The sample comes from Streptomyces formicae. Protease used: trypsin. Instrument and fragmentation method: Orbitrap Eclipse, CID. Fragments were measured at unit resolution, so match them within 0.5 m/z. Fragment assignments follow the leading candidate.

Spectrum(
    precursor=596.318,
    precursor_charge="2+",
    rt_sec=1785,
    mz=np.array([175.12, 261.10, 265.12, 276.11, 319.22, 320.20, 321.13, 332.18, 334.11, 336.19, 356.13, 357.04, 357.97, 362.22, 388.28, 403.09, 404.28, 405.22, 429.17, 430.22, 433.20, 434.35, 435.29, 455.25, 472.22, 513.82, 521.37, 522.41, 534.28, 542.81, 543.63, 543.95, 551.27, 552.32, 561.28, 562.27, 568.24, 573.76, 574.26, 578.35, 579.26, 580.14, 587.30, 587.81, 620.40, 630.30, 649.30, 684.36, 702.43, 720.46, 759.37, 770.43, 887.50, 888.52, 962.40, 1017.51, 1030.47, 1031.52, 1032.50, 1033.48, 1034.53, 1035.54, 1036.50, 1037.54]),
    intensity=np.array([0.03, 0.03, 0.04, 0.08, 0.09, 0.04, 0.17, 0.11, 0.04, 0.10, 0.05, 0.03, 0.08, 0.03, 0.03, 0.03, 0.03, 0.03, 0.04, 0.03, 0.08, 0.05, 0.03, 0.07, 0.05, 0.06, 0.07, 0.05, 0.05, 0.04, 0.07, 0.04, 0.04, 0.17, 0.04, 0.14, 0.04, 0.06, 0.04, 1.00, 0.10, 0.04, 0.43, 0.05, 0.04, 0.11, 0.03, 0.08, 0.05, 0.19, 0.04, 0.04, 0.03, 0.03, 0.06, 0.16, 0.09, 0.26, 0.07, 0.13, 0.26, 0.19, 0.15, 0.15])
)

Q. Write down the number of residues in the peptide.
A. 9 residues long.

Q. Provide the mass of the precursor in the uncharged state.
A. The expression (m/z − 1.00728) × 2 evaluates to 1190.621 Da.

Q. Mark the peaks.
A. 175.12 y1, 362.22 b1, 405.22 a2, 433.20 b2, 455.25 y4-17, 472.22 y4, 534.28 a3, 562.27 b3, 587.30 precursor-18^2, 630.30 y6, 649.30 b4, 702.43 b5-18, 720.46 b5, 759.37 y7, 1017.51 b8

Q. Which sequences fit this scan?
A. (+304.21)-GAESAPAER (confidence 0.99)

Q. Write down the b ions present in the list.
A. b1, b2, b3, b4, b5 and b8.

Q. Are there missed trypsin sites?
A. Zero missed sites.

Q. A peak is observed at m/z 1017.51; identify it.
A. The peak at m/z 1017.51 comes from b8, that is, the first 8 residues (GAESAPAE), charge 1+.

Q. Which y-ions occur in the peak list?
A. y1, y4, y6 and y7.